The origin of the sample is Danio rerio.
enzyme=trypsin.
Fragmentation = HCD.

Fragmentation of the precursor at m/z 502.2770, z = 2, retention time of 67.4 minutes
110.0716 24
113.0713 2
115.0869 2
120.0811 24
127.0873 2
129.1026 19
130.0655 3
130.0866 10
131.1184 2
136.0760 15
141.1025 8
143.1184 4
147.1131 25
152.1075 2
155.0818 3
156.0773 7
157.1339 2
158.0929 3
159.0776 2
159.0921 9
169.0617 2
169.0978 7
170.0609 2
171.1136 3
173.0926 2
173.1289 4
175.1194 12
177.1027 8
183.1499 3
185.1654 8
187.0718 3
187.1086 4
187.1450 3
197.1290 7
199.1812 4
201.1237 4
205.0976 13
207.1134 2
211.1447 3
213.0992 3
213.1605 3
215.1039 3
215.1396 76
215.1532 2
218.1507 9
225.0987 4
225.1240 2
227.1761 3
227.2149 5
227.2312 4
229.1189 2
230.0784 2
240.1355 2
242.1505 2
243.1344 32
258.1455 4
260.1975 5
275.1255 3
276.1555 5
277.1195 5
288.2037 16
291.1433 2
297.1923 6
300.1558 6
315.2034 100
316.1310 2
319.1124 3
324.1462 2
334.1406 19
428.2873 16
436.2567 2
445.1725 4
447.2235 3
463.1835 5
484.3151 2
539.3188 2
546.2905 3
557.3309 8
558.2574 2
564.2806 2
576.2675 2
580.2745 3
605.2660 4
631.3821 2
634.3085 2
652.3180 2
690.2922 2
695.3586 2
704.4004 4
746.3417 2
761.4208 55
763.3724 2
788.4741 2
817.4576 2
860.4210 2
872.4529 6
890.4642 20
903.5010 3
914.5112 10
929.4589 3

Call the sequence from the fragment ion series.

The precursor, m/z 502.2770 with charge state 2+, has neutral mass 1002.539 Da.

y-ion series, C-terminus onward, starting at 19.018 (water plus a proton):
y1 147.1131: +128.0953 = K
y2 218.1507: +71.0376 = A
y3 315.2034: +97.0527 = P
y4 428.2873: +113.0839 = L/I
y5 557.3309: +129.0436 = E
y6 704.4004: +147.0695 = F
y7 761.4208: +57.0204 = G
y8 890.4642: +129.0434 = E
How far from the last y ion to MH+? 113.08 = L/I

b series, N-terminal residue first, counted from a proton (1.007):
b2 243.1344: +242.1271 = possibly E + L/I, or K + N
b3 300.1558: +57.0214 = G
b4 447.2235: +147.0677 = F
b5 576.2675: +129.0440 = E

So the match is LEGFELPAK, and its mass works out to 1002.539 Da. The masses do not tell L from I, so that choice is not read from the ladders.

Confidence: 0.99
Assigned peaks: 147.11 y1; 218.15 y2; 315.20 y3; 428.29 y4; 557.33 y5; 704.40 y6; 761.42 y7; 890.46 y8; 243.13 b2; 300.16 b3; 447.22 b4; 576.27 b5; 129.10 y1-H2O; 130.09 y1-NH3; 201.12 y2-NH3; 297.19 y3-H2O; 539.32 y5-H2O; 872.45 y8-H2O; 225.12 b2-H2O; 558.26 b5-H2O; 215.14 a2; 141.10 internal PA-CO; 159.08 internal EG-CO; 169.06 internal EG-H2O; 169.10 internal PA; 177.10 internal GF-CO; 183.15 internal LP-CO; 187.07 internal EG; 205.10 internal GF; 211.14 internal LP; 277.12 internal FE; 316.13 internal EGF-H2O; 334.14 internal EGF; 463.18 internal EGFE; 120.08 Imm-F